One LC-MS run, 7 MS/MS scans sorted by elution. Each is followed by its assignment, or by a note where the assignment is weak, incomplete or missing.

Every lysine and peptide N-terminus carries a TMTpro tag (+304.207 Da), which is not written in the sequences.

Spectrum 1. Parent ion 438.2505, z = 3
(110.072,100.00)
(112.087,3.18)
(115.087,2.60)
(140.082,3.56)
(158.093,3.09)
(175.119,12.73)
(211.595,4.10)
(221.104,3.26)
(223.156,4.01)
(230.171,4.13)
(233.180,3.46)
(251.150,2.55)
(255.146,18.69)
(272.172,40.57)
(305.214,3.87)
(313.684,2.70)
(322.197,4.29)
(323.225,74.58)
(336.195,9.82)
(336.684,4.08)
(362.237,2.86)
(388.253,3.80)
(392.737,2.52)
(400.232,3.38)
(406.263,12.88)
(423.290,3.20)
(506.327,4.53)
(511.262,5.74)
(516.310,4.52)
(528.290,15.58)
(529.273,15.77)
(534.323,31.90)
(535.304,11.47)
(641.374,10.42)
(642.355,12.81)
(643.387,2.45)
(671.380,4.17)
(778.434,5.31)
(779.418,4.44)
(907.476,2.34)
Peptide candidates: {"TQHIQ[Deamidated]QPR": "85%", "TQHIQQ[Deamidated]PR": "10%"}
Too few site-determining ions to place the modification firmly.
Elemental formula: C50[13C]7H94N16[15N]2O17
Calculated mass: 1311.7220 Da
Fragment ions (best match): imm. H (110.072), imm. R-NH3 (112.087), y(1)-NH3 (158.093), y(1) (175.119), internal HI-CO (223.156), internal HI (251.150), y(2)-NH3 (255.146), y(2) (272.172), whole tag (305.214), b(3)(2+) (336.195), b(4)(2+) (392.737), y(3) (400.232), b(1) (406.263), a(2) (506.327), y(4)-H2O (511.262), b(2)-H2O (516.310), y(4) (529.273), b(2) (534.323), y(5) (642.355), a(3) (643.387), b(3) (671.380), y(6) (779.418), y(7) (907.476)

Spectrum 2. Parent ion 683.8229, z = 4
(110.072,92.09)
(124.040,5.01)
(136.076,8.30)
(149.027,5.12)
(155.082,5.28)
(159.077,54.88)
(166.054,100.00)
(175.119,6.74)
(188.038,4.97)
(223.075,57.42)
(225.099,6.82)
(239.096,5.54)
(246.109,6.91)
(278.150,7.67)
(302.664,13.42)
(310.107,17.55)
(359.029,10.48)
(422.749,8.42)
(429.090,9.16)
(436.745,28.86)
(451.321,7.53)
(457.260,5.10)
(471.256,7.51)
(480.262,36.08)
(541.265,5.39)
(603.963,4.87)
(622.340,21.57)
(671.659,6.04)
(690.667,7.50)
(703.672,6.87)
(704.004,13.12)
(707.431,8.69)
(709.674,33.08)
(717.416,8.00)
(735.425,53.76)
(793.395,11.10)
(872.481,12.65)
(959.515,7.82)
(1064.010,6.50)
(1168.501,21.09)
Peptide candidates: {"ETSLHSPSNTSASHSQGGGPPTSGM[Oxidation] as its M+1 isotope": "90%"}
Elemental formula: C104[13C]7H176N32[15N]2O44S
Calculated mass: 2730.2476 Da
Fragment ions: imm. H (110.072), internal GP (155.082), y(2)-CH4SO (159.077), y(1) (166.054), y(2) (223.075), internal HS (225.099), y(3)-CH4SO (246.109), y(3) (310.107), b(5)(2+) (436.745), b(6)-H2O(2+) (471.256), b(6)(2+) (480.262), y(6)-CH4SO (541.265), b(3) (622.340), b(17)(3+) (671.659), b(18)(3+) (690.667), a(4) (707.431), b(19)(3+) (709.674), b(4)-H2O (717.416), b(4) (735.425), b(13)-H2O(2+) (793.395), b(5) (872.481), b(6) (959.515), b(19)(2+) (1064.010)

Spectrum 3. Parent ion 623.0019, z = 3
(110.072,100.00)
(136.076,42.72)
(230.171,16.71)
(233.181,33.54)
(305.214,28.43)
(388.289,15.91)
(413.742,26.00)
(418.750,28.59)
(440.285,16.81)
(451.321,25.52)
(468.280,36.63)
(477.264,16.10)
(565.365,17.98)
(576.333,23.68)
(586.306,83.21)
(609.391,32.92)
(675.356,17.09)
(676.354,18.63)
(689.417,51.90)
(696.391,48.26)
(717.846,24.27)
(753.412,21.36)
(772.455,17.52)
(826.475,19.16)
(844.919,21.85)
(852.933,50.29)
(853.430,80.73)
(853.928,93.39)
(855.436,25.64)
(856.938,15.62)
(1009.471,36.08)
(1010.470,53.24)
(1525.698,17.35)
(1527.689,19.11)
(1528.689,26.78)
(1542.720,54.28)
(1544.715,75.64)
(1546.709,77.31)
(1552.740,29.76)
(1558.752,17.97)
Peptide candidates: {"YLDGYDRDNK": "99%"}
Elemental formula: C70[13C]14H129N17[15N]4O26
Calculated mass: 1865.9769 Da
Fragment ions: imm. Y (136.076), whole tag (305.214), y(4)(2+) (418.750), a(1) (440.285), y(1) (451.321), b(1) (468.280), y(2) (565.365), y(7)(2+) (586.306), b(3) (696.391), b(4) (753.412)

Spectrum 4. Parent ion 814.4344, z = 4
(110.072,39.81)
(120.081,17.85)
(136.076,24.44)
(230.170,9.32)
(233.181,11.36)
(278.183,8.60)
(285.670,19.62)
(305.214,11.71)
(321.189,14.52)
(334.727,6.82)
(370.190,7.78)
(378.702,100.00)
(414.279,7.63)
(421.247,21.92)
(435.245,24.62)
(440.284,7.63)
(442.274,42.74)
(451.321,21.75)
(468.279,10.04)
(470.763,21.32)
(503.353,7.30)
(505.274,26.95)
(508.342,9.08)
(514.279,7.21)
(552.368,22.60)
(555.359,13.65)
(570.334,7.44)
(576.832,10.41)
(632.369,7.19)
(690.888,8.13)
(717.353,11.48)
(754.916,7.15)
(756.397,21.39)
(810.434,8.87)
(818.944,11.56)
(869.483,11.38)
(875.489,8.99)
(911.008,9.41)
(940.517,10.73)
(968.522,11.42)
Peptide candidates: {"HQADIASYQDAIQQLDSELRN[Deamidated]TK as its M+1 isotope": "90%"}
Elemental formula: C127[13C]14H227N35[15N]4O48
Calculated mass: 3252.6872 Da
Fragment ions: imm. H (110.072), imm. Y (136.076), b(2)(2+) (285.670), whole tag (305.214), b(3)(2+) (321.189), b(4)-NH3(2+) (370.190), b(4)(2+) (378.702), a(1) (414.279), b(5)(2+) (435.245), b(1) (442.274), y(1) (451.321), b(6)(2+) (470.763), b(7)-H2O(2+) (505.274), b(7)(2+) (514.279), y(2) (552.368), b(2) (570.334), y(7)(2+) (576.832), y(9)(2+) (690.888), b(10)(2+) (717.353), y(10)(2+) (754.916), b(4) (756.397), y(11)-NH3(2+) (810.434), y(11)(2+) (818.944), b(5) (869.483), y(12)(2+) (875.489), y(13)(2+) (911.008), b(6) (940.517), y(14)(2+) (968.522)

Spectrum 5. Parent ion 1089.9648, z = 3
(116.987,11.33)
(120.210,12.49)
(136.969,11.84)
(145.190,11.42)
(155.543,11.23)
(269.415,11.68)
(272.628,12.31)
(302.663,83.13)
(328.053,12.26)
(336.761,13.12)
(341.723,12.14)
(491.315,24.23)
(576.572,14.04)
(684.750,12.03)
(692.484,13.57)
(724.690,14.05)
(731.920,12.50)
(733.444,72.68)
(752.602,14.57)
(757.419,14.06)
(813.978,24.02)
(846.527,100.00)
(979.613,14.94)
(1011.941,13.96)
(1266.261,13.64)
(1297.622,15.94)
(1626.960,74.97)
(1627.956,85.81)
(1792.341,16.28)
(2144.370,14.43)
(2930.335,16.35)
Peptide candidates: {"SVIEIPTAPVDNVPSAESKPQIPIR as its M+2 isotope": "55%"}
Fragment ions: b(2) (491.315), b(4) (733.444), y(12)(2+) (813.978), b(5) (846.527), y(12) (1626.960), y(12) iso1 (1627.956)

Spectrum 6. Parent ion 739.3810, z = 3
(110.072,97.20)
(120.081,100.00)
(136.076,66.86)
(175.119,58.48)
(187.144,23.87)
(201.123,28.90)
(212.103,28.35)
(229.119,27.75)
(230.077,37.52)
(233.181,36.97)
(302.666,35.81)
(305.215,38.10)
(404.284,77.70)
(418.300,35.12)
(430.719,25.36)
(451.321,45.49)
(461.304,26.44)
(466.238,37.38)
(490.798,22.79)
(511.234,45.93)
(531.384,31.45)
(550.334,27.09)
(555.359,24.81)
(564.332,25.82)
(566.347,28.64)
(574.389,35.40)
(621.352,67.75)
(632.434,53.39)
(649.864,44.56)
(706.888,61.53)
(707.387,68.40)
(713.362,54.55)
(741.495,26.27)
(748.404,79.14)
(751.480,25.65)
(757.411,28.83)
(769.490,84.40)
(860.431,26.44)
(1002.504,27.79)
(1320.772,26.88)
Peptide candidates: {"YGGMFAAVEGAYEN[Deamidated]K": "85%"}
Elemental formula: C88[13C]14H152N18[15N]4O30S
Calculated mass: 2215.1117 Da
Fragment ions: imm. F (120.081), imm. Y (136.076), whole tag (305.215), y(1) (451.321), y(2) (566.347), b(4) (713.362), b(5) (860.431), b(7) (1002.504)

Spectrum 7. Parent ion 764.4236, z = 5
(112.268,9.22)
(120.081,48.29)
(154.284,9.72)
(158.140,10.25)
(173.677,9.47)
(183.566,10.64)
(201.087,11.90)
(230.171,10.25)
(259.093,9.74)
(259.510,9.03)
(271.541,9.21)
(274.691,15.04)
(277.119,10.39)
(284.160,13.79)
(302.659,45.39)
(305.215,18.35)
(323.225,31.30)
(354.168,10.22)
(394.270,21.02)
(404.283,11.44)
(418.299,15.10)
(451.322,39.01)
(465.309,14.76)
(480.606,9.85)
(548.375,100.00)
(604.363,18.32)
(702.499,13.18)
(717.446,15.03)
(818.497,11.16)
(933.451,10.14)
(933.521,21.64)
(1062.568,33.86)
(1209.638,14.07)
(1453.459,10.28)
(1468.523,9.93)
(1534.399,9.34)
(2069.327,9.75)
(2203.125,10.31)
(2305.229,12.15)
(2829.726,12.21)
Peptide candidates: {"IEGLTDEFEELEFLSTINVGLTSISNLPK as its M+1 isotope": "85%"}
Elemental formula: C160[13C]14H280N34[15N]4O56
Calculated mass: 3816.0581 Da
Fragment ions: imm. F (120.081), internal EE (259.093), y(2)(2+) (274.691), internal EF (277.119), whole tag (305.215), b(1) (418.299), y(1) (451.322), y(2) (548.375), b(3) (604.363), b(4) (717.446), b(5) (818.497), b(6) (933.521), b(7) (1062.568), b(8) (1209.638)

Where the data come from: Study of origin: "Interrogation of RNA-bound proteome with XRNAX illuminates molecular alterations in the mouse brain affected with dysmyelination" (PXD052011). Sample origin: Mus musculus. Sample conditions: material: whole brain. Digestion of the proteins employed trypsin. Note that the data were acquired on Q Exactive HF-X with HCD fragmentation.